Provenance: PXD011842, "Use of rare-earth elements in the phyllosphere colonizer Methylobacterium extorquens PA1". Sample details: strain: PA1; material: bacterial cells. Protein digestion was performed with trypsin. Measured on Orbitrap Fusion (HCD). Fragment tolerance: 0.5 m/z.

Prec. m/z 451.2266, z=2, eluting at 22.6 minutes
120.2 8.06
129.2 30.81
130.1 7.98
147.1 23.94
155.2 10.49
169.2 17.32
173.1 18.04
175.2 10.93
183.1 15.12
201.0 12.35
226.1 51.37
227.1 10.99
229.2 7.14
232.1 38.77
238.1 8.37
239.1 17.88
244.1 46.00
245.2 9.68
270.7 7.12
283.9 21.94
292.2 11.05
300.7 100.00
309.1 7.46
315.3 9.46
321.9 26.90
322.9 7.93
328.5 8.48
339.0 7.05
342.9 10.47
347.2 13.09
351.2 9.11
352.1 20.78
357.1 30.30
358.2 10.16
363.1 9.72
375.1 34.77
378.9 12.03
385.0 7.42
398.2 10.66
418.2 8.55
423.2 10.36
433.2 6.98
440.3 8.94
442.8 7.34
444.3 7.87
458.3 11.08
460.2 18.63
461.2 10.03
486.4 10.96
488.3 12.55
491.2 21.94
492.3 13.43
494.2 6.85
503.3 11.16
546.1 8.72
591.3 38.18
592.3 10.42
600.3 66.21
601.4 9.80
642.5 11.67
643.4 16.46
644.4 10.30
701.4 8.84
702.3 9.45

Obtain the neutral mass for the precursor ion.
900.439 Da, which is the difference m/z − 1.00728 multiplied by 2.

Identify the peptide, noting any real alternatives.
EATPQMPK [0.99]

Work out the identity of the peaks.
147.1 y1, 173.1 a2, 183.1 b2-H2O, 201.0 b2, 226.1 y2-H2O, 244.1 y2, 300.7 y5 2+, 351.2 y6 2+, 357.1 y3-H2O, 375.1 y3, 503.3 y4, 600.3 y5, 601.4 y5 13C, 701.4 y6

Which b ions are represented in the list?
b2.

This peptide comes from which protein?
Glutamate--cysteine ligase (KEC54_04505, A0AAX3WH24), residues 147 to 154; number of other genes with the same peptide: 2.

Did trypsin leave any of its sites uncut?
None.